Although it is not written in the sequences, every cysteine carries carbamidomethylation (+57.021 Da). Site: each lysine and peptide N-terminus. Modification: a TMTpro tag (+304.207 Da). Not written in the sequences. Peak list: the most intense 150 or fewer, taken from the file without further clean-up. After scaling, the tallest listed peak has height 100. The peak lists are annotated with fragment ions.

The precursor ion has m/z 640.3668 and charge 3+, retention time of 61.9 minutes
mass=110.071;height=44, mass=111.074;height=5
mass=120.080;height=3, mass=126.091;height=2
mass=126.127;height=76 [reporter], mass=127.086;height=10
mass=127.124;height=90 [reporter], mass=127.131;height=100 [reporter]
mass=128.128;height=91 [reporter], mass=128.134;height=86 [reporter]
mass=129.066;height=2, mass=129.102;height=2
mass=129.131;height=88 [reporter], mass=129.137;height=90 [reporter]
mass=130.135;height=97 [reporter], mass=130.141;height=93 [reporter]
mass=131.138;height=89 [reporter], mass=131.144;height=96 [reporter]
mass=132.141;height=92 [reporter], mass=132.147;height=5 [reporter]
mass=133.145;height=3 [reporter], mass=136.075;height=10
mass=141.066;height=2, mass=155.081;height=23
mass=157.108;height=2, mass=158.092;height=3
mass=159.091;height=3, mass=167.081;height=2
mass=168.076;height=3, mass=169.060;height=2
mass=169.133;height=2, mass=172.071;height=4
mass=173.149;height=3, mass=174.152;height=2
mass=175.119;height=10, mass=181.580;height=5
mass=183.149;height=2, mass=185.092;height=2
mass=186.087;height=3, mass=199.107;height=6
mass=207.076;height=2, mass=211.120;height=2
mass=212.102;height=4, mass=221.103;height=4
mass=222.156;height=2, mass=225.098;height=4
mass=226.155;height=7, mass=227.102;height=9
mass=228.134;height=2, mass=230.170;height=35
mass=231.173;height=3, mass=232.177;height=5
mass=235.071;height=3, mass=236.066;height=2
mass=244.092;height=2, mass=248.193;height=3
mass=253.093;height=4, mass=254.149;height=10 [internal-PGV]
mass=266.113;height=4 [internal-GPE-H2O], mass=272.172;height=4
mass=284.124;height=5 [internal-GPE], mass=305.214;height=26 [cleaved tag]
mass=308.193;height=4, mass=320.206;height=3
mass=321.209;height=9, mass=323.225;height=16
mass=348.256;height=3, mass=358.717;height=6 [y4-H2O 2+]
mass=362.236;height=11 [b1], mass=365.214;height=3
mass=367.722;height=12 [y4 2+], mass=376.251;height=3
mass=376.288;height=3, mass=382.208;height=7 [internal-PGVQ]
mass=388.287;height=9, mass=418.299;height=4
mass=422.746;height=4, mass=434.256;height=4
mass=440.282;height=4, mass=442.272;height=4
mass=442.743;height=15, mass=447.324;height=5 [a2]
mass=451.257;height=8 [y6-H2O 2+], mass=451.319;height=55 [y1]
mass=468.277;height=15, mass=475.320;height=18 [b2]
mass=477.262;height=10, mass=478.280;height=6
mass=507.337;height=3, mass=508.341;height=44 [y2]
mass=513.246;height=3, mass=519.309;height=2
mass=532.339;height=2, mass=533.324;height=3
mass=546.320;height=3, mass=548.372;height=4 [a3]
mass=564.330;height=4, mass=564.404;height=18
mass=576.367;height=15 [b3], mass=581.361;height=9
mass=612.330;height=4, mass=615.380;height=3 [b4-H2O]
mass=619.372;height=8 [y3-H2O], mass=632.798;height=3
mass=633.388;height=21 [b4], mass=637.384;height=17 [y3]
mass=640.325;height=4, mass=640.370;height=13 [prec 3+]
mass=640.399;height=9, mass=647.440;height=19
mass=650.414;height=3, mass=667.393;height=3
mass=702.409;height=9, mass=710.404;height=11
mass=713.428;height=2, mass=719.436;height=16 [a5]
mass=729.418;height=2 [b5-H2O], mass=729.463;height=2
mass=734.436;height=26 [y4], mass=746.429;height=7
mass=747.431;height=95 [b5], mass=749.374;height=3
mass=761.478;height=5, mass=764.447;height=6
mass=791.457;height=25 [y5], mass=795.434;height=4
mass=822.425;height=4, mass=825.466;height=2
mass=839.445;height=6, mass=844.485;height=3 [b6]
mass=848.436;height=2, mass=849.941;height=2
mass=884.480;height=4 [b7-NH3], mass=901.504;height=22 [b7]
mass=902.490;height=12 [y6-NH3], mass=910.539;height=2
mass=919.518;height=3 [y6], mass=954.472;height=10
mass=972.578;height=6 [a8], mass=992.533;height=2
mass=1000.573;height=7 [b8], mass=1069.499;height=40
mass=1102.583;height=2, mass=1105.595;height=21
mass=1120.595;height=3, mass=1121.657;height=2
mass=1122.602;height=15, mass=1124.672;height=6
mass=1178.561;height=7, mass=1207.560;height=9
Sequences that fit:
  GLTGNPGVQGPEGK [firm]
Chemical formula: C71[13C]14H141N19[15N]4O26; Theoretical neutral mass: 1918.0769 Da; Cleavages seen: 13 of 13; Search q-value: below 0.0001; Protein's organism: Mus musculus; Measured neutral mass: 1918.079 Da; Order taken from the database: none
Probably mixed in: YLEEDDHM(ox)IK [z=3] - y2 564.404; b2 581.361; b3 710.404; b4 839.445; b5 954.472; b6 1069.499

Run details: Sample species: Mus musculus. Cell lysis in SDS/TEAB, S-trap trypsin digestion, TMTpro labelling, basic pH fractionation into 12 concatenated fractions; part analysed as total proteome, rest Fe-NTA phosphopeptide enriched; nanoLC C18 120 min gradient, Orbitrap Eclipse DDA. Conditions of this sample: material: chondrocytes; extract: total protein (unenriched); fraction: 06. The proteins underwent trypsin digestion.